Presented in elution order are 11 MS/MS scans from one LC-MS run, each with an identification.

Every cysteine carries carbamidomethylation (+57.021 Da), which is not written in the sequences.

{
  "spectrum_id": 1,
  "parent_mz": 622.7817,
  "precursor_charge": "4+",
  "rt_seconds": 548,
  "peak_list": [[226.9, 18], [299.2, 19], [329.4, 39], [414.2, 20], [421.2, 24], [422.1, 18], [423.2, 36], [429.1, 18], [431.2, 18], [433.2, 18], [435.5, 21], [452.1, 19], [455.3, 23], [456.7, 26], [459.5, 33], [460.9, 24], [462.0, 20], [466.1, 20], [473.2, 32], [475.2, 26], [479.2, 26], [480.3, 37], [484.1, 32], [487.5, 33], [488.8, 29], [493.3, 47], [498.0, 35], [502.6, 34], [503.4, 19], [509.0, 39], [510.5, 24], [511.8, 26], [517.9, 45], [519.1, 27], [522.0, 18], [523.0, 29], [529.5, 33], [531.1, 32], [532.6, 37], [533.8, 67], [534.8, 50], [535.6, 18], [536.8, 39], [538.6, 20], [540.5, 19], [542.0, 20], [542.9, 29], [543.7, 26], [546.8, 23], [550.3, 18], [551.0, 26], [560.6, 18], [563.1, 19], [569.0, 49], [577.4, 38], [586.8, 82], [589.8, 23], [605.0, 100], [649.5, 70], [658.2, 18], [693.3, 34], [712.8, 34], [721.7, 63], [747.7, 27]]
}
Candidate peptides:
1) SGTANSTGANDAGSGSSPGASGKGHEAR: confident, 99%
Mods: none
Formula: C95H154N36O43
Backbone bonds with an ion: 4 of 27
Ion assignments: 649.5 = y(14) 2+, 693.3 = y(15) 2+, 721.7 = y(16) 2+, 431.2 = b(5), 299.2 = b(4)-H2O

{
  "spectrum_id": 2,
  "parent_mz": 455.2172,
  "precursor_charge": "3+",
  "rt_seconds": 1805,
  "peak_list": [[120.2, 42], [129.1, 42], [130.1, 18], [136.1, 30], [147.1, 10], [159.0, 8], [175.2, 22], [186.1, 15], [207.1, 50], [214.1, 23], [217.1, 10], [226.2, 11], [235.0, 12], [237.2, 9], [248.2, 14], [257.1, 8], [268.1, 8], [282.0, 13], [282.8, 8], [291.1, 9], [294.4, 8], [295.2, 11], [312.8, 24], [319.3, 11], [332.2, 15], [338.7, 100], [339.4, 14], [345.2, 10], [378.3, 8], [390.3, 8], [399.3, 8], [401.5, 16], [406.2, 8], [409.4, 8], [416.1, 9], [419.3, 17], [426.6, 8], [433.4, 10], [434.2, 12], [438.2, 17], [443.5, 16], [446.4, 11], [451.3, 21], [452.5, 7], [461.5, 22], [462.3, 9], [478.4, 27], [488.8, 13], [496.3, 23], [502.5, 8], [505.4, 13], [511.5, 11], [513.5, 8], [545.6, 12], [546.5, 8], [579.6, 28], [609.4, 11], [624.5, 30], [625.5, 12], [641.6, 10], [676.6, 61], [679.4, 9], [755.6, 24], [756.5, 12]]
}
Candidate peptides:
1) FM[Oxidation]NSIMYEGKK: confident, 99%
Mods: oxidation on M2
Formula: C60H94N14O18S2
Backbone bonds with an ion: 7 of 10
Ion assignments: 461.5 = y(4), 624.5 = y(5), 312.8 = y(5) 2+, 755.6 = y(6), 378.3 = y(6) 2+, 295.2 = b(2), 409.4 = b(3), 496.3 = b(4), 545.6 = b(9) 2+, 478.4 = y(8) 2+ or b(4)-H2O, 609.4 = b(5) or b(10) 2+, 120.2 = imm. F, 462.3 = y(4) iso1, 625.5 = y(5) iso1, 756.5 = y(6) iso1

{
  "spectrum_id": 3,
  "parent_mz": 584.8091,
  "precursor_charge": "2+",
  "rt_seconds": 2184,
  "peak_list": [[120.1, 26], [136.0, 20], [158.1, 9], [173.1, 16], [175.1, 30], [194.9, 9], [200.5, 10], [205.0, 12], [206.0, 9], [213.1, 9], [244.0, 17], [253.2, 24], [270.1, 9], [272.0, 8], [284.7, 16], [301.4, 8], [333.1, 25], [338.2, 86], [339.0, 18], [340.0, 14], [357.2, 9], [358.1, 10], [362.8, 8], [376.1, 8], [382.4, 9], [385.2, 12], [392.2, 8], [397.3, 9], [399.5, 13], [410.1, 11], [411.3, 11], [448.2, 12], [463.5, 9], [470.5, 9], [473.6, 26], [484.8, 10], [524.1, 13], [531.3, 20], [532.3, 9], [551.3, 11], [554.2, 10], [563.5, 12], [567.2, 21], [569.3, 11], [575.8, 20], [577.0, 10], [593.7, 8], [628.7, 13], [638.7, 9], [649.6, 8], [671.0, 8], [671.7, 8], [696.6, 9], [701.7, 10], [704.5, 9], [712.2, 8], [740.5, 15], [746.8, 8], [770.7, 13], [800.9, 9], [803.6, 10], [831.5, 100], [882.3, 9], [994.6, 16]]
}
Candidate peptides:
1) LREVFGEYR: confident, 98%
Mods: none
Formula: C53H81N15O15
Backbone bonds with an ion: 4 of 8
Ion assignments: 175.1 = y(1), 338.2 = y(2), 770.7 = y(6), 270.1 = b(2), 399.5 = b(3), 831.5 = b(7), 994.6 = b(8), 253.2 = b(2)-NH3, 382.4 = b(3)-NH3, 575.8 = p-H2O 2+, 120.1 = imm. F, 136.0 = imm. Y

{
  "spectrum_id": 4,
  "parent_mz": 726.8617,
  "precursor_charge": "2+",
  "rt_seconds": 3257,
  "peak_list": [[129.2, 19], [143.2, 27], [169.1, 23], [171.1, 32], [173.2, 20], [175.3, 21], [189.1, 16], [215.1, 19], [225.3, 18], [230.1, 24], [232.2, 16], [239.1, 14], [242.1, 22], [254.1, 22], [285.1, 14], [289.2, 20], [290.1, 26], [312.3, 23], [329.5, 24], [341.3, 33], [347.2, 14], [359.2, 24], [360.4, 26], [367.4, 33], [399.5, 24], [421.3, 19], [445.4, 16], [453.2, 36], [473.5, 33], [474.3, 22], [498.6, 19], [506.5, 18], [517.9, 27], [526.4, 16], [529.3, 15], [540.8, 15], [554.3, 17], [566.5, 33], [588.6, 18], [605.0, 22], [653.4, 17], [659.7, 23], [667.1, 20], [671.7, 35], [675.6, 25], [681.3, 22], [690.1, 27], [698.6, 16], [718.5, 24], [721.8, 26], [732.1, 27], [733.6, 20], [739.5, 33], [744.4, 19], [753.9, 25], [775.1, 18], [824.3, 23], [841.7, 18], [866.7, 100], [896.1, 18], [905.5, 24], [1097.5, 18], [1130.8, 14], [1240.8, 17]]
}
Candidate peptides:
1) VALDSTPATAMYGR: confident, 99%
Mods: none
Formula: C62H101N17O21S
Backbone bonds with an ion: 7 of 13
Ion assignments: 175.3 = y(1), 232.2 = y(2), 526.4 = y(4), 698.6 = y(6), 866.7 = y(8), 171.1 = b(2), 399.5 = b(4), 143.2 = a(2)

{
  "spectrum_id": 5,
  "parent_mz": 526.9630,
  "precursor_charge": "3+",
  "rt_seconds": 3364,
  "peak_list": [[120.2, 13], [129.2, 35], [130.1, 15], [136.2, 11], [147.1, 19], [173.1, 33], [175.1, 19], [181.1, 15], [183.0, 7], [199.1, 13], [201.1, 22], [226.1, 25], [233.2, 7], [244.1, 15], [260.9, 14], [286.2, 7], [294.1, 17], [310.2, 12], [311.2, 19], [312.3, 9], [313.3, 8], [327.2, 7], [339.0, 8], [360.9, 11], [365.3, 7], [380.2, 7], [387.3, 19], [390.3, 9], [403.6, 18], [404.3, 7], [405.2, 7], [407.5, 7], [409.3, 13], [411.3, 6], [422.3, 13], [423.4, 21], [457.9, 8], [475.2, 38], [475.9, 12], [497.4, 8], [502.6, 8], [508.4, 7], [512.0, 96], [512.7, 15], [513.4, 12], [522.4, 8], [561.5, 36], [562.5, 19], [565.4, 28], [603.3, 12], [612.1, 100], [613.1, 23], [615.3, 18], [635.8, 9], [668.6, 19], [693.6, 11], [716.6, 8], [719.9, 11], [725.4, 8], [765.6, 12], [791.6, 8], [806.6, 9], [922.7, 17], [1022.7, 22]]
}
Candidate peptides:
1) ENITVTDIKGVVYK: confident, 99%
Mods: none
Formula: C71H119N17O23
Backbone bonds with an ion: 12 of 13
Ion assignments: 147.1 = y(1), 310.2 = y(2), 409.3 = y(3), 508.4 = y(4), 565.4 = y(5), 693.6 = y(6), 806.6 = y(7), 404.3 = y(7) 2+, 1022.7 = y(9), 512.0 = y(9) 2+, 561.5 = y(10) 2+, 612.1 = y(11) 2+, 668.6 = y(12) 2+, 725.4 = y(13) 2+, 244.1 = b(2), 387.3 = b(7) 2+, 635.8 = b(12) 2+, 129.2 = y(1)-H2O, 716.6 = y(13)-H2O 2+, 226.1 = b(2)-H2O, 136.2 = imm. Y

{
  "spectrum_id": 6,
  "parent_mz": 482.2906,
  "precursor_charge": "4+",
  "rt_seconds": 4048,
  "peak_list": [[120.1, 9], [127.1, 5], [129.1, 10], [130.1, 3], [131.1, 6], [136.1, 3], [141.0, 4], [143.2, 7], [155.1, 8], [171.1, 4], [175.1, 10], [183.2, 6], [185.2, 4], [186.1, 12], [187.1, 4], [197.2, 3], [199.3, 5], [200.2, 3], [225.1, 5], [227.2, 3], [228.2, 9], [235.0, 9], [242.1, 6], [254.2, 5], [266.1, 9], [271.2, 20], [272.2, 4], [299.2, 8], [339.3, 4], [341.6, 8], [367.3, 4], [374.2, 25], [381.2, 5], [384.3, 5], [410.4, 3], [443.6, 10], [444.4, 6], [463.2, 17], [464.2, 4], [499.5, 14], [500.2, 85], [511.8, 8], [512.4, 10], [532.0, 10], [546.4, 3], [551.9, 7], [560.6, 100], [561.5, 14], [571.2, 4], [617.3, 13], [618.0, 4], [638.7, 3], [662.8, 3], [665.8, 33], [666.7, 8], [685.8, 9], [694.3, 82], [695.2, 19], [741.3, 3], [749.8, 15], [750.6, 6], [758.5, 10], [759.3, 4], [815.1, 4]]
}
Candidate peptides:
1) AGGLLQGPLPHLLIASGRR: confident, 99%
Mods: none
Formula: C86H148N28O22
Backbone bonds with an ion: 10 of 18
Ion assignments: 175.1 = y(1), 546.4 = y(5), 511.8 = y(9) 2+, 560.6 = y(10) 2+, 374.2 = y(10) 3+, 617.3 = y(11) 2+, 665.8 = y(12) 2+, 463.2 = y(13) 3+, 129.1 = b(2), 186.1 = b(3), 299.2 = b(4), 694.3 = b(8), 271.2 = a(4), 695.2 = b(8) iso1

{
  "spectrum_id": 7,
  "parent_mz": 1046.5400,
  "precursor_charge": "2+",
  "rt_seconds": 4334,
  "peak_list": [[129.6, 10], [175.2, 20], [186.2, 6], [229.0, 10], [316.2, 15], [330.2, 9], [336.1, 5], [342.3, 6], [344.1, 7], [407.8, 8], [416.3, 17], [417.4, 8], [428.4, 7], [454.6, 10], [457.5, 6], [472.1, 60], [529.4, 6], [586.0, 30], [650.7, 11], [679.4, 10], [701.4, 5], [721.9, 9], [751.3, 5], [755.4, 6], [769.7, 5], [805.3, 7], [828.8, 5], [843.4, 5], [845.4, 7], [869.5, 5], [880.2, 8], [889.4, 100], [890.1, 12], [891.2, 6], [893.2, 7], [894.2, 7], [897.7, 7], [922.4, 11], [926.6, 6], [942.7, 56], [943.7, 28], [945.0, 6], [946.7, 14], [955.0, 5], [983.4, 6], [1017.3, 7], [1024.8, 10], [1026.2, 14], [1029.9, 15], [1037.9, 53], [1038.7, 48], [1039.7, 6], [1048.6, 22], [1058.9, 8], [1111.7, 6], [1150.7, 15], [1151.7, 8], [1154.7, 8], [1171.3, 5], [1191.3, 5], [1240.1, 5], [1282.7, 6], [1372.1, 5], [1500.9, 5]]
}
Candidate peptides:
1) VTDLYSNEIDQLREQIR: confident, 99%
Mods: none
Formula: C89H146N26O32
Backbone bonds with an ion: 11 of 16
Ion assignments: 175.2 = y(1), 416.3 = y(3), 701.4 = y(5), 942.7 = y(7), 529.4 = y(8) 2+, 586.0 = y(9) 2+, 650.7 = y(10) 2+, 1500.9 = y(12), 889.4 = y(14) 2+, 946.7 = y(15) 2+, 316.2 = b(3), 679.4 = b(6), 922.4 = b(8), 1150.7 = b(10), 1282.7 = y(10)-NH3, 1037.9 = p-H2O 2+, 943.7 = y(7) iso1, 1151.7 = b(10) iso1

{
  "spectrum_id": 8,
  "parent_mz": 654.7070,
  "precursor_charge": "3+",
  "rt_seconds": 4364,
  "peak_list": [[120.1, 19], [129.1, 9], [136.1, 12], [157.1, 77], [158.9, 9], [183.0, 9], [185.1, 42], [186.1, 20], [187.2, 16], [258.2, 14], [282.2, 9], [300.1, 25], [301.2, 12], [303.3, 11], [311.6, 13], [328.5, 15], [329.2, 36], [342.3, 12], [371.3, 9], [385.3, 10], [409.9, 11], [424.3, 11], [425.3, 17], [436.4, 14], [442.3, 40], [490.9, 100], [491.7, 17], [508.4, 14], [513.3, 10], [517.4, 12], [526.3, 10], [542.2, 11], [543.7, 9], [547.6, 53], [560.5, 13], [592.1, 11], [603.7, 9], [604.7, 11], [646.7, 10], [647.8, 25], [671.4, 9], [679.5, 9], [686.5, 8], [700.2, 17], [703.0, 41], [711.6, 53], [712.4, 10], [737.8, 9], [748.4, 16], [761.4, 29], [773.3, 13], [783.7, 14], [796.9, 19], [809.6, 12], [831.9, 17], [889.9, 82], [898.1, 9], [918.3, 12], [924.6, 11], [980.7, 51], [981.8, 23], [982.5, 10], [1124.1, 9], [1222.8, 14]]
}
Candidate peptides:
1) ALDAAVQAELPPLKLEGAR: confident, 98%
Mods: none
Formula: C87H148N24O27
Backbone bonds with an ion: 10 of 18
Ion assignments: 303.3 = y(3), 980.7 = y(9), 490.9 = y(9) 2+, 547.6 = y(10) 2+, 1222.8 = y(11), 647.8 = y(12) 2+, 711.6 = y(13) 2+, 761.4 = y(14) 2+, 796.9 = y(15) 2+, 831.9 = y(16) 2+, 889.9 = y(17) 2+, 185.1 = b(2), 300.1 = b(3), 371.3 = b(4), 442.3 = b(5), 982.5 = b(10), 282.2 = b(3)-H2O, 424.3 = b(5)-H2O, 513.3 = a(6), 157.1 = a(2) or y(1)-H2O, 981.8 = y(9) iso1

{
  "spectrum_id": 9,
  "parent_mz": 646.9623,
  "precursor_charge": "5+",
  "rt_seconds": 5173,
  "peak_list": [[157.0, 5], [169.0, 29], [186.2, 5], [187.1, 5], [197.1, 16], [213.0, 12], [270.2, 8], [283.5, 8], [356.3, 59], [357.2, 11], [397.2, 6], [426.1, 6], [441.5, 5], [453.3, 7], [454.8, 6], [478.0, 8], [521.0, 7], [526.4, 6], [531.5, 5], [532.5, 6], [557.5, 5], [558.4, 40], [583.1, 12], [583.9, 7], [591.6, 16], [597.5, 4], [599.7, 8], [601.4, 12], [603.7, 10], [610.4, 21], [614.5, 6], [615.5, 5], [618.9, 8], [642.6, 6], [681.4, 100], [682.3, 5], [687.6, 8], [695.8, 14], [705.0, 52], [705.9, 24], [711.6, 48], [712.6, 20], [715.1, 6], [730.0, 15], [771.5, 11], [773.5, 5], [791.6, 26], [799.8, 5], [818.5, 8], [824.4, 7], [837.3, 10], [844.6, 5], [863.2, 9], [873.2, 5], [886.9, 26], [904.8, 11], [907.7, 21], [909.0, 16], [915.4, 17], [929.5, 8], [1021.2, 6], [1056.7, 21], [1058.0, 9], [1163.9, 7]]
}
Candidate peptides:
1) RAEEQPHFVAAVSHLVGPDALVPVPGGVLIR: confident, 99%
Mods: none
Formula: C147H236N42O40
Backbone bonds with an ion: 9 of 30
Ion assignments: 557.5 = y(5), 711.6 = y(7), 907.7 = y(9), 618.9 = b(11) 2+, 558.4 = b(15) 3+, 886.9 = b(16) 2+, 591.6 = b(16) 3+, 915.4 = b(17) 2+, 1021.2 = b(19) 2+, 681.4 = b(19) 3+, 1056.7 = b(20) 2+, 705.0 = b(20) 3+, 270.2 = y(2)-H2O, 356.3 = b(6) 2+ or y(7) 2+, 712.6 = y(7) iso1

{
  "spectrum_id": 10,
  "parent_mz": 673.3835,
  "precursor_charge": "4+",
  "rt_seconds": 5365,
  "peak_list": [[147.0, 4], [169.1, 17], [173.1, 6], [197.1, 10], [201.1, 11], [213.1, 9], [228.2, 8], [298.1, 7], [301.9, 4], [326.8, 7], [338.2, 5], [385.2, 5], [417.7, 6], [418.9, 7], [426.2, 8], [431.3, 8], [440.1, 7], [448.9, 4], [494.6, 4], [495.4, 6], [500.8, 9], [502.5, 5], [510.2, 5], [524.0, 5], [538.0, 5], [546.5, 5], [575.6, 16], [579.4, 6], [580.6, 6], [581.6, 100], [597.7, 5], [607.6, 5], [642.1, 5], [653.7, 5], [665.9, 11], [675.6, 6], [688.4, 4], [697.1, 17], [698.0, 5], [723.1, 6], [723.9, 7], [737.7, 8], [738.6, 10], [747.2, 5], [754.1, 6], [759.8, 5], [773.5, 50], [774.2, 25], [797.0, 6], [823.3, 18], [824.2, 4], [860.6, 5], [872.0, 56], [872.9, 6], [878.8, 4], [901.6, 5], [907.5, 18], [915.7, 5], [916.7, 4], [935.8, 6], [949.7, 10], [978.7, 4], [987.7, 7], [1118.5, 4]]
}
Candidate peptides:
1) LLAHATLTGAPVTVETAETAIRDLVK: confident, 99%
Mods: none
Formula: C119H204N32O38
Backbone bonds with an ion: 8 of 25
Ion assignments: 147.0 = y(1), 915.7 = y(8), 773.5 = y(14) 2+, 823.3 = y(15) 2+, 581.6 = y(16) 3+, 907.5 = y(17) 2+, 935.8 = y(18) 2+, 298.1 = b(3), 949.7 = b(10)

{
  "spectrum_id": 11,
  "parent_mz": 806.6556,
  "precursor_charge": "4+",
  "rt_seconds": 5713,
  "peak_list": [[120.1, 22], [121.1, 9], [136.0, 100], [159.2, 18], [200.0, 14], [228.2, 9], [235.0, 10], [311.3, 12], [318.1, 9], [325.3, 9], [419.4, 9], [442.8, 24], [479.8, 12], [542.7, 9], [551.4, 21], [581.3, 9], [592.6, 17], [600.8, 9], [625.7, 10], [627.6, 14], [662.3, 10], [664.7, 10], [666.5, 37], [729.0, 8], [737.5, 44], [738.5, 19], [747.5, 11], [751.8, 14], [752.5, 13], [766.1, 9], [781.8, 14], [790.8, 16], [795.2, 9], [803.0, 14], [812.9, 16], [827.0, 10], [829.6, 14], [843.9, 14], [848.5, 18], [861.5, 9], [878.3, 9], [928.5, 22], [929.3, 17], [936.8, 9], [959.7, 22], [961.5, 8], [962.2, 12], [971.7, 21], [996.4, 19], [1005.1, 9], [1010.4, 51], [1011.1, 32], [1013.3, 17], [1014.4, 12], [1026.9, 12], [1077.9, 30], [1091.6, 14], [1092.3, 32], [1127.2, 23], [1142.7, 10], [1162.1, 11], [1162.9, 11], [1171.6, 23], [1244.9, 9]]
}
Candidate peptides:
1) DAYLELERPSERVPVTYYASFADGLFSK: probable, 90%
Mods: none
Formula: C148H219N35O46
Backbone bonds with an ion: 10 of 27
Ion assignments: 551.4 = y(5), 666.5 = y(6), 737.5 = y(7), 442.8 = y(8) 2+, 971.7 = y(9), 961.5 = y(17) 2+, 592.6 = b(5), 928.5 = b(16) 2+, 1010.4 = b(17) 2+, 1091.6 = b(18) 2+, 1127.2 = b(19) 2+, 159.2 = a(2), 878.3 = b(15) 2+ or y(23) 3+, 120.1 = imm. F, 136.0 = imm. Y, 738.5 = y(7) iso1

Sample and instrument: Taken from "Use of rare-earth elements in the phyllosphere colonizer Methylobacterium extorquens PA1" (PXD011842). Sample species: Methylorubrum extorquens PA1. Conditions of this sample: strain: PA1; material: bacterial cells. Protein cleavage by trypsin. Precursors were fragmented using HCD; instrument: Orbitrap Fusion. The fragment scans are low resolution (about ±0.5 m/z).